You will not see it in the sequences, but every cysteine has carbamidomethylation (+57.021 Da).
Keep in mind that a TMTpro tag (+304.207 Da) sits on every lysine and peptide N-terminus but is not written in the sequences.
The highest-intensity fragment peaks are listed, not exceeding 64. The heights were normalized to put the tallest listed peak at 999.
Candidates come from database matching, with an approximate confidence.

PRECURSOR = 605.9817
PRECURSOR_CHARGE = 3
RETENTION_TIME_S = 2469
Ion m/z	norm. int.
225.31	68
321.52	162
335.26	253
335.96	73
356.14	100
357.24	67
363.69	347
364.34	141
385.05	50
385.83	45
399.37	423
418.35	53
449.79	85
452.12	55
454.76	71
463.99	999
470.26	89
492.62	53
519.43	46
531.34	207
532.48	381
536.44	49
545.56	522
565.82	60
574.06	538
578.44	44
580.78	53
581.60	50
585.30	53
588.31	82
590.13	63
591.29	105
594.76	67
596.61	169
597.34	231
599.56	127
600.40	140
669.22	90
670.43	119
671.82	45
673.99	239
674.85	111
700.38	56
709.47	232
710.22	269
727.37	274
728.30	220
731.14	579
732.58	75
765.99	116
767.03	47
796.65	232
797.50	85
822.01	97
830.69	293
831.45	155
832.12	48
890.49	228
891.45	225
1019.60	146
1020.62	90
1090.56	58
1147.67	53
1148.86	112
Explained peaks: b4^2 (335.26), y3 (399.37), b1 (418.35), b7^2 (463.99), y4 (470.26), b3 (532.48), b8-H2O^2 (536.44), b8^2 (545.56), b9^2 (574.06), y5 (599.56), y6 (670.43), b11^2 (673.99), b12^2 or y7-H2O (709.47), y7 (727.37), b13^2 (765.99), y8 (890.49), y9 (1019.60), y9 13C (1020.62), y10 (1090.56), y11 (1147.67)
What it could be:
- IGGHGAEYGAEALE[Dehydrated]R, 0.70
Precursor neutral mass: 1814.923 Da

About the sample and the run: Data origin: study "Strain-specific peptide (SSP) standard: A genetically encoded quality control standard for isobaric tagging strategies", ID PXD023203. Derived from Mus musculus. Conditions of this sample: material: liver; mixed channels: liver from 8 mouse strains (129S1/SvImJ, A/J, C57BL/6J, CAST/EiJ, NOD/ShiLtJ, NZO/HlLtJ, PWK/PhJ, WSB/EiJ). The protein sample was treated with trypsin for digestion. MS/MS on Orbitrap Eclipse, fragmentation by CID. Low-resolution MS/MS; allow 0.5 m/z on fragment masses.